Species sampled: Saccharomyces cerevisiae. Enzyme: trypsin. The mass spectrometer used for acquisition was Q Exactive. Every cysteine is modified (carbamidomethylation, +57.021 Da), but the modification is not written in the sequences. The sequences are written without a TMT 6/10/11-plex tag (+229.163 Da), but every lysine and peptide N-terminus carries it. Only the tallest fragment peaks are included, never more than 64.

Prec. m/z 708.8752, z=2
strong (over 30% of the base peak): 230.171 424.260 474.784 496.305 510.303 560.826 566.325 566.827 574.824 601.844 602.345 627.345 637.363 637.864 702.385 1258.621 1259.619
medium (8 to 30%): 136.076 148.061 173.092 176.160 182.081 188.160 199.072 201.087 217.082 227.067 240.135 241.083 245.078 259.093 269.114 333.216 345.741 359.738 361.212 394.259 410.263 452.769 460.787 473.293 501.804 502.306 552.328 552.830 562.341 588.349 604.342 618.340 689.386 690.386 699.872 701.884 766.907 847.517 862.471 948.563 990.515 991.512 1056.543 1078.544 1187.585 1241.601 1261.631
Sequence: MKETAESY
ID confidence: 0.98
Other candidates: none
Mods: only the fixed ones | Explained intensity: 24%
Annotated peaks: 182.081 -> y1; 269.114 -> y2; 1056.543 -> y7; 361.212 -> b1; 847.517 -> b3; 948.563 -> b4; 474.784 -> b4(2+); 510.303 -> b5(2+); 574.824 -> b6(2+); 618.340 -> b7(2+); 333.216 -> a1; 699.872 -> prec-H2O(2+); 136.076 -> Y immonium; 230.171 -> intact tag